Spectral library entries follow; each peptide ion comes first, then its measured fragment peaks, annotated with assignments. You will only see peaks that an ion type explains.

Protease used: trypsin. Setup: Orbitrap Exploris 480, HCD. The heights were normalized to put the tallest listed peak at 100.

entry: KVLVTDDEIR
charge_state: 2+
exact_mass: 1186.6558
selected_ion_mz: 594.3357
peakList:
  175.1201: 37  # y1
  228.1716: 9  # b2
  288.2035: 11  # y2
  341.2574: 10  # b3
  417.2479: 7  # y3
  532.2803: 7  # y4
  647.3043: 8  # y5
  748.3537: 44  # y6
  847.4205: 38  # y7
  960.5029: 100  # y8
  1059.5709: 34  # y9
Confidence: 99%